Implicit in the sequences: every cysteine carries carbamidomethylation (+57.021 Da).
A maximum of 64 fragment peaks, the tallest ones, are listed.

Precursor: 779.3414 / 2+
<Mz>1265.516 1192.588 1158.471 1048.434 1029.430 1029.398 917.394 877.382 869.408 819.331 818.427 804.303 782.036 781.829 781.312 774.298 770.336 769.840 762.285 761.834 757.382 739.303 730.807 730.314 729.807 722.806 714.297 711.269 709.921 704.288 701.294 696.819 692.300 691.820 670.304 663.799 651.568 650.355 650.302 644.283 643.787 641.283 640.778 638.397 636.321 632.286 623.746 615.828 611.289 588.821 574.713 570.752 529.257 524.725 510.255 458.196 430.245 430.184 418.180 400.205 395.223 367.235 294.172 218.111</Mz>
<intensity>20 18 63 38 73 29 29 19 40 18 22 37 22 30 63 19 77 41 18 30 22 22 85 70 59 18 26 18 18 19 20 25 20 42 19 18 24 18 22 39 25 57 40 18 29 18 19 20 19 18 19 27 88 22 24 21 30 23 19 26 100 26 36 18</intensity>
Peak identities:
y3 395.223
b5 529.257
p-H2O 2+ 770.336
y8 1029.430
y12 2+ isotope 730.314
y9 1158.471
y12 2+ 729.807
y5 641.283
y7 869.408
b9 1048.434
b7 804.303
b8 917.394
y10 2+ 643.787
y4 510.255
b9 2+ 524.725
y11-H2O 2+ 692.300
y11 2+ 701.294
b11-H2O 2+ 623.746
Candidate peptides: {"VGDKECDIMDTFK": "very high"}
Formula: C65H104N16O24S2
Calculated mass: 1556.6851 Da
Precursor mass error: -10.8 ppm
Explained intensity: 42%
Bond coverage: 10 of 12
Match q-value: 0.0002
Order taken from the database: T11-K13

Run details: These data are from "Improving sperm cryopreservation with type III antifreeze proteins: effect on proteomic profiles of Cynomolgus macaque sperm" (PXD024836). Sample conditions: organism: Macaca fascicularis; material: sperm. For digestion, trypsin was used. The spectra were recorded on timsTOF Pro.